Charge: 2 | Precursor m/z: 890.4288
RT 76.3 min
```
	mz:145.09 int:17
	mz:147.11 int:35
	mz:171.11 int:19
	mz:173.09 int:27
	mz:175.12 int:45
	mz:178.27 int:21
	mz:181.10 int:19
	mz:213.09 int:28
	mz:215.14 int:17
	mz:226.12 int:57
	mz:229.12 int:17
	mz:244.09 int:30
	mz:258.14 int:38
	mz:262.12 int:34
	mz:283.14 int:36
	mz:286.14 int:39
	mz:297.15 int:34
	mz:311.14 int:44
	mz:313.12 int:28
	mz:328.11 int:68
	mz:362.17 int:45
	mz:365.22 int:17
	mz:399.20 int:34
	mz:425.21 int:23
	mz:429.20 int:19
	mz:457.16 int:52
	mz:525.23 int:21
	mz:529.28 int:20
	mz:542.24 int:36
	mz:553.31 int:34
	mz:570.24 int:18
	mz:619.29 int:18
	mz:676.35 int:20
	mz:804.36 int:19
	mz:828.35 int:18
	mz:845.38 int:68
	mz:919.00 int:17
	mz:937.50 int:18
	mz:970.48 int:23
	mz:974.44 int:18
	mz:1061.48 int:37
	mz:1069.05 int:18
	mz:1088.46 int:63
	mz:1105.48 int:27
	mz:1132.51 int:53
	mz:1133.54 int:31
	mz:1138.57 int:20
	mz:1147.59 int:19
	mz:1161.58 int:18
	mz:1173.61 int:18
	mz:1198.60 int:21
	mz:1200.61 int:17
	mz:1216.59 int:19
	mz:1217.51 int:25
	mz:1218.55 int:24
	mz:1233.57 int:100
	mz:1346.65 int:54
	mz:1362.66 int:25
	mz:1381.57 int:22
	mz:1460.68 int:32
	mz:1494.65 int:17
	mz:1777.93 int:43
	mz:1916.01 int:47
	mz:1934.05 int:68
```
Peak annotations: 147.11 = y1, 173.09 = b2, 529.28 = b5-H2O, 804.36 = y6, 974.44 = y8, 1061.48 = y9, 1132.51 = y10, 1233.57 = y11, 1346.65 = y12, 1460.68 = y13
Candidate: TAFNLTASGIYTQNEK and a sodium ion in place of a proton (+21.982 Da), position not fixed by the fragments
Confidence: 90%
Observed mass: 1778.843 Da

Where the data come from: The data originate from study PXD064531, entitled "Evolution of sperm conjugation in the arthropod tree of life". Recorded for this sample: organism: Cuerna striata; material: spermatostyles (pooled from several males); extract: SDS-PAGE gel slice, in-gel tryptic digest; fraction: gel slice 3. Enzymatic digestion was performed using trypsin. Which instrument? Orbitrap Fusion Lumos.